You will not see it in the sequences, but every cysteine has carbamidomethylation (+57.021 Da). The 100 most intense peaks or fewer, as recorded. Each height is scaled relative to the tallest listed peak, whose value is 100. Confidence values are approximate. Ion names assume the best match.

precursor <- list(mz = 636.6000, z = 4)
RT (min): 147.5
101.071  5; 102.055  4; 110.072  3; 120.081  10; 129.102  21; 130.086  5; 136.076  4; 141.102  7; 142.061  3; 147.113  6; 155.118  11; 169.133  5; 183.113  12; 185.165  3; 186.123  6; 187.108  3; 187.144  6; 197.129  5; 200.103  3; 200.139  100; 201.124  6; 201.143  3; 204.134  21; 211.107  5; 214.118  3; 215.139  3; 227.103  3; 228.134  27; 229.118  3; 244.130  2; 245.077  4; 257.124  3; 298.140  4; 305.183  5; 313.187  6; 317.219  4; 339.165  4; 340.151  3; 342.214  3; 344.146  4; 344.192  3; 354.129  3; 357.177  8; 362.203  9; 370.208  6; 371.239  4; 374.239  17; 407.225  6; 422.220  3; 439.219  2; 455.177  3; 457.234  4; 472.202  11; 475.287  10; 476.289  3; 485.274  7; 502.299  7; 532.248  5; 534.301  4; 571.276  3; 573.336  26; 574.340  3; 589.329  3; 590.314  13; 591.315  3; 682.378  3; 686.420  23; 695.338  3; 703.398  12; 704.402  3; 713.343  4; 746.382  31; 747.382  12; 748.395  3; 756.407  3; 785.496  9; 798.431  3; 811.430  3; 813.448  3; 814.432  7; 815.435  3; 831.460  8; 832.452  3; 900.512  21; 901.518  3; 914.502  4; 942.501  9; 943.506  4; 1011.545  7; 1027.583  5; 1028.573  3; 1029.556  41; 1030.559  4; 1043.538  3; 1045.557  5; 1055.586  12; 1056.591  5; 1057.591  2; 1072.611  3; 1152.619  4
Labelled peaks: 147.113 is y1, 204.134 is y2, 305.183 is y3, 362.203 is y4, 475.287 is y5, 590.314 is y6, 703.398 is y7, 831.460 is y8, 215.139 is b2, 371.239 is b3, 186.123 is b3^2+, 534.301 is b4, 746.382 is b6, 422.220 is b7^2+, 942.501 is b8, 1055.586 is b9, 129.102 is y1-H2O, 130.086 is y1-NH3, 187.108 is y2-NH3, 344.192 is y4-H2O, 813.448 is y8-H2O, 814.432 is y8-NH3, 407.225 is y8-H2O^2+, 197.129 is b2-H2O, 798.431 is b14-H2O^2+, 187.144 is a2, 357.177 is internal-QID, 532.248 is internal-RYPD, 101.071 is imm(Q), 136.076 is imm(Y), 476.289 is y5 13C, 591.315 is y6 13C, 704.402 is y7 13C, 747.382 is b6 13C, 815.435 is y8-NH3 13C, 943.506 is b8 13C, 1056.591 is b9 13C, 1057.591 is b9 13C2
Call: TIRYPDPVIKVN(deam)DTVQIDLGTGK (favoured) or TIRYPDPVIKVNDTVQIDLGTGK isolated at M+1 (outside chance)

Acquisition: Biological source: Homo sapiens. Sample conditions: material: fibroblast cells; treatment: interleukin 1-beta; extract: nuclear protein fraction; method: data-dependent LC-MS/MS, Q Exactive, label-free. Proteolytic enzyme: trypsin. Precursor fragmentation: HCD.